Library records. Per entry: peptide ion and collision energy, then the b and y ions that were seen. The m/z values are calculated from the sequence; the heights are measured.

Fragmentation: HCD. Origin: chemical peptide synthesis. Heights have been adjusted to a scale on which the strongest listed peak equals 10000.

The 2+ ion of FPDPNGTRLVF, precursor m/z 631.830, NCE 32
166.086 = 1100 y1+
245.128 = 700 b2+
265.155 = 200 y2+
360.155 = 2400 b3+
443.214 = 100 b8++
452.256 = 3401 y8++
499.756 = 400 b9++
509.769 = 300 y9++
534.340 = 200 y4+
549.291 = 800 b10++
558.296 = 2200 y10++
635.388 = 200 y5+
692.409 = 1100 y6+
806.452 = 1300 y7+
903.505 = 10000 y8+
1018.532 = 2400 y9+
1115.584 = 600 y10+

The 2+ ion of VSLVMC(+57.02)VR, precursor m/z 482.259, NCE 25
175.119 = 300 y1+
187.108 = 2600 b2+
274.187 = 300 y2+
283.133 = 200 y4++
300.192 = 1600 b3+
332.667 = 300 y5++
389.209 = 1200 y6++
399.260 = 700 b4+
432.725 = 200 y7++
434.218 = 1700 y3+
565.258 = 10000 y4+
664.327 = 8501 y5+
777.411 = 5698 y6+
864.443 = 4900 y7+

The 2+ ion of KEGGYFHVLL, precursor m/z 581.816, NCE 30
132.102 = 200 y1+
245.186 = 1600 y2+
258.145 = 200 b2+
410.193 = 10000 b7++
459.727 = 5898 b8++
481.313 = 400 y4+
516.269 = 2400 b9++
535.251 = 200 b5+
628.382 = 100 y5+
682.320 = 1600 b6+
819.378 = 2600 b7+
905.488 = 500 y8+
918.447 = 1300 b8+
1034.531 = 500 y9+

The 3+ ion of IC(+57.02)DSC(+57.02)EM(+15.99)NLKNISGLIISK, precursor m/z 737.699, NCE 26
147.113 = 400 y1+
234.145 = 800 y2+
274.122 = 3701 b2+
347.229 = 700 y3+
389.149 = 900 b3+
460.313 = 400 y4+
476.181 = 100 b4+
536.840 = 200 y10++
630.419 = 400 y6+
691.281 = 400 b11++
717.451 = 1500 y7+
723.921 = 400 y13++
747.823 = 300 b12++
788.442 = 500 y14++
819.850 = 400 b14++
830.535 = 100 y8+
868.458 = 1000 y15++
876.392 = 400 b15++
911.974 = 2900 y16++
932.934 = 100 b16++
944.578 = 600 y9+
969.487 = 10000 y17++
1049.502 = 4700 y18++

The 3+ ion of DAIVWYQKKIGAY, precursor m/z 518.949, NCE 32
182.081 = 1600 y1+
187.071 = 3301 b2+
253.118 = 400 y2+
300.155 = 1200 b3+
310.140 = 300 y3+
404.240 = 200 y7++
423.224 = 300 y4+
485.771 = 2300 y8++
551.319 = 1300 y5+
578.811 = 8599 y9++
628.345 = 10000 y10++
679.414 = 1500 y6+
684.887 = 4299 y11++
720.406 = 300 y12++
807.472 = 1300 y7+
970.536 = 2200 y8+
1156.615 = 700 y9+

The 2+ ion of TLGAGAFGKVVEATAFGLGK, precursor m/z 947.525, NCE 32
147.113 = 2300 y1+
204.134 = 9199 y2+
215.139 = 2800 b2+
272.160 = 4099 b3+
317.218 = 3899 y3+
343.198 = 1300 b4+
374.240 = 8799 y4+
400.219 = 1000 b5+
471.256 = 2500 b6+
521.308 = 6899 y5+
565.814 = 1100 b12++
592.345 = 4299 y6+
601.332 = 1400 b13++
610.356 = 400 y12++
618.325 = 1700 b7+
638.867 = 1000 y13++
651.856 = 1100 b14++
675.346 = 600 b8+
687.375 = 400 b15++
693.393 = 3000 y7+
712.401 = 2500 y14++
747.919 = 1200 y15++
764.430 = 3701 y8+
776.430 = 3301 y16++
789.420 = 1600 b17++
803.441 = 2100 b9+
811.949 = 2200 y17++
840.459 = 10000 y18++
893.473 = 4800 y9+
897.001 = 1300 y19++
902.509 = 3799 b10+
992.541 = 7202 y10+
1091.609 = 7100 y11+
1130.620 = 1400 b12+
1201.658 = 1600 b13+
1219.704 = 1400 y12+
1276.726 = 6299 y13+
1302.705 = 500 b14+
1373.742 = 1200 b15+
1423.794 = 4199 y14+
1494.832 = 500 y15+
1520.811 = 500 b16+
1551.853 = 2000 y16+
1577.832 = 500 b17+
1679.911 = 900 y18+
1690.916 = 400 b18+

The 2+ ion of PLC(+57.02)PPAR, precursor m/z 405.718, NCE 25
175.119 = 300 y1+
211.144 = 3401 b2+
220.634 = 200 y4++
300.650 = 1200 y5++
343.209 = 300 y3+
357.192 = 100 y6++
371.175 = 3101 b3+
440.262 = 8799 y4+
600.292 = 10000 y5+
713.376 = 2700 y6+

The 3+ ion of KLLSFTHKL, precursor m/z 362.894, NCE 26
132.102 = 1100 y1+
199.132 = 1000 y3++
242.186 = 600 b2+
249.655 = 1400 y4++
260.197 = 3899 y2+
323.190 = 700 y5++
355.270 = 900 b3+
366.706 = 1899 y6++
397.256 = 5498 y3+
414.242 = 600 b7++
423.248 = 3501 y7++
442.302 = 2500 b4+
478.290 = 400 b8++
479.790 = 2600 y8++
498.303 = 4900 y4+
589.371 = 1100 b5+
645.372 = 2500 y5+
732.404 = 10000 y6+
827.477 = 900 b7+
845.488 = 2900 y7+

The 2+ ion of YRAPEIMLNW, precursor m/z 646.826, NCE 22
205.097 = 4500 y1+
319.140 = 7402 y2+
320.172 = 400 b2+
365.698 = 100 b6++
431.218 = 1500 b7++
432.224 = 1700 y3+
487.760 = 2300 b8++
488.262 = 900 b4+
544.781 = 2900 b9++
563.265 = 1300 y4+
617.304 = 1000 b5+
676.349 = 300 y5+
730.388 = 4099 b6+
861.429 = 6699 b7+
973.481 = 400 y8+
974.513 = 10000 b8+
1088.556 = 7300 b9+

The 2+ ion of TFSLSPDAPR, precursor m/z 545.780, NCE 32
175.119 = 400 y1+
249.123 = 4299 b2+
272.172 = 3799 y2+
278.148 = 700 y5++
321.664 = 400 y6++
336.155 = 1801 b3+
343.209 = 3501 y3+
458.236 = 500 y4+
536.271 = 200 b5+
555.289 = 5898 y5+
642.321 = 5898 y6+
755.405 = 2300 y7+
842.437 = 10000 y8+
989.505 = 100 y9+

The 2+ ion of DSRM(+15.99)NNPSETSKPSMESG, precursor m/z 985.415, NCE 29
607.239 = 10000 y6+
730.825 = 909 b13++
734.289 = 2273 b6+
735.334 = 1364 y7+
822.366 = 909 y8+
839.862 = 454 b15++
904.383 = 1818 b16++
918.373 = 454 b8+
923.414 = 909 y9+
927.901 = 4092 y17++
947.899 = 909 b17++
1047.416 = 1818 b9+
1148.464 = 909 b10+
1235.496 = 454 b11+
1236.541 = 909 y12+
1363.591 = 2273 b12+